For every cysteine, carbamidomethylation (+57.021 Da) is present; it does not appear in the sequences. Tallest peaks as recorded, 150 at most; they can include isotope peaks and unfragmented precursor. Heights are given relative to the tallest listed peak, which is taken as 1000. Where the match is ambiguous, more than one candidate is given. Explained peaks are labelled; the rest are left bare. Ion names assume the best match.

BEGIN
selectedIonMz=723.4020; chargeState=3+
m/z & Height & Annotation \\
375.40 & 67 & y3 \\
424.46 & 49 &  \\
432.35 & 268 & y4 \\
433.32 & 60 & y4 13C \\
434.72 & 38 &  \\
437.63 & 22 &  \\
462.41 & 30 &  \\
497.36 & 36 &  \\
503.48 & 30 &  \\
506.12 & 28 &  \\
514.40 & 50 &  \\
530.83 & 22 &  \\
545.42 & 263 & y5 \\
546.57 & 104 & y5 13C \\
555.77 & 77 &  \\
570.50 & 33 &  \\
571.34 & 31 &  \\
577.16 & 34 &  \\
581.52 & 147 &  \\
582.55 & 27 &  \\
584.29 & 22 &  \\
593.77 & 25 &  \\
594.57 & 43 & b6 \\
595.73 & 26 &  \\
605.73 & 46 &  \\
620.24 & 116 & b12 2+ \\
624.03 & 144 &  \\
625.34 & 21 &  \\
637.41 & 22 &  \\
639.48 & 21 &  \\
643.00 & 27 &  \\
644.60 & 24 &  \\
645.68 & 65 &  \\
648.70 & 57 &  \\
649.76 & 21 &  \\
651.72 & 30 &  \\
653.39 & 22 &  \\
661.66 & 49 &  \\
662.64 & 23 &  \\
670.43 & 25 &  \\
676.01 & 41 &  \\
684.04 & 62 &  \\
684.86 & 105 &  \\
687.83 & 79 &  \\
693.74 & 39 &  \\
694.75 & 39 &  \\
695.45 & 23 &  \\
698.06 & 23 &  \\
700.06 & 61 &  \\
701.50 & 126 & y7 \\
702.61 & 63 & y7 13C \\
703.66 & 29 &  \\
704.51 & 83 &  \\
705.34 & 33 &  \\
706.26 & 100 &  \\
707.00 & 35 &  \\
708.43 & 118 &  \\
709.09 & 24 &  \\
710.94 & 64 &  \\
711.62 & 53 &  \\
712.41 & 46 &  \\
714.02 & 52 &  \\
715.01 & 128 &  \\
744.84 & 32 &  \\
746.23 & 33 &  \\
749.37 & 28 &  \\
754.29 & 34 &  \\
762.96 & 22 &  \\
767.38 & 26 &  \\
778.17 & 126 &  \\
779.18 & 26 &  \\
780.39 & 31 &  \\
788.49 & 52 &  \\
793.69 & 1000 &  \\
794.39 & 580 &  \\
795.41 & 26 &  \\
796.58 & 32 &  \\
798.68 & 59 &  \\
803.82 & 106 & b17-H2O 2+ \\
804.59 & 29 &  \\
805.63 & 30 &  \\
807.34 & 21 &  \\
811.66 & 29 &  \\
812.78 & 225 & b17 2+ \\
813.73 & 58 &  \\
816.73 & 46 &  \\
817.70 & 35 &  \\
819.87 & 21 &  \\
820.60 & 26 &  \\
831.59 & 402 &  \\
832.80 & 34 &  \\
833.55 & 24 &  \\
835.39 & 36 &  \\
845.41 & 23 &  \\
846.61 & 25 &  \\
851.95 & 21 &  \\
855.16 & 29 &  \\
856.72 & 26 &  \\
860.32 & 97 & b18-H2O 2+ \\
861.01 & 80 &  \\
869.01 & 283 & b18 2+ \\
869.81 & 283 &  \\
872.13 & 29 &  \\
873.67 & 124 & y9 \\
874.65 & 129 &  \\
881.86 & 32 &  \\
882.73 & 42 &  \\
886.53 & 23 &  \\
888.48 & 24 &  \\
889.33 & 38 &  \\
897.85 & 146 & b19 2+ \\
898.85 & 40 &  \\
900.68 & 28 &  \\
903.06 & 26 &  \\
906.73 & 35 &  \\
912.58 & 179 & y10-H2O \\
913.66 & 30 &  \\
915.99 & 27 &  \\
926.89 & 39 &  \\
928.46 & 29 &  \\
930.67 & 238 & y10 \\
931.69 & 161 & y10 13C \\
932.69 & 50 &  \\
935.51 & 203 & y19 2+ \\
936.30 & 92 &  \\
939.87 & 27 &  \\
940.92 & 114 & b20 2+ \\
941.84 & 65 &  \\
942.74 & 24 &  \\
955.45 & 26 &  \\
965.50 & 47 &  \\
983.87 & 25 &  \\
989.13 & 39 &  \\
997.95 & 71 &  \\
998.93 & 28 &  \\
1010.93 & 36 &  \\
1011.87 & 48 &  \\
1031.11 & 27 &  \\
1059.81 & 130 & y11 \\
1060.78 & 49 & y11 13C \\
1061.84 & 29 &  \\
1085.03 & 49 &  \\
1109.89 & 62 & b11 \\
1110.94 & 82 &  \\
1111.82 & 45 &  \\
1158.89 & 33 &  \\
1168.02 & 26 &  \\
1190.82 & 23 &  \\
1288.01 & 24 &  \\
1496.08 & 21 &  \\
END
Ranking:
- AVKPVVTSVEVEGGDGVIGSIR: firm, 99%
Chemical formula: C94H162N26O32 | Calculated mass: 2167.1848 Da | Error: -0.3 ppm | Share of listed intensity explained: 30% | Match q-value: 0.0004 | From protein: Bet v I/Major latex protein domain-containing protein (SELMODRAFT_180109, D8SJ13) | Location: 32-53 | Protein's organism: Selaginella moellendorffii | Precursor neutral mass: 2167.184 Da | Stretches of unproven order: A1-K3, P4-V6, T7-V11, G14-D15, G16-V17, I21-R22

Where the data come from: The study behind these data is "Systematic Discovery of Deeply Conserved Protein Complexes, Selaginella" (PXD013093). Sample species: Selaginella moellendorffii. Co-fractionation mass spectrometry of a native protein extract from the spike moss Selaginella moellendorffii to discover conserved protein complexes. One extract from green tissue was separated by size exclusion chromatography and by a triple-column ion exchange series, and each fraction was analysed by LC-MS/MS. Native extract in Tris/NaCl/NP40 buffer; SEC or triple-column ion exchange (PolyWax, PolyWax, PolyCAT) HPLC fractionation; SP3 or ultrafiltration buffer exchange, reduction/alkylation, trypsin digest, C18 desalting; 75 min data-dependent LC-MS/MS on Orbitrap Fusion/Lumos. Sample details: run type: fraction series; material: green tissue; extract: native protein extract, size exclusion chromatography; fraction: SEC fraction 33. The peptides come from proteins digested with trypsin. MS instrument: Orbitrap Fusion Lumos. Expect fragment mass errors of up to 0.5 m/z.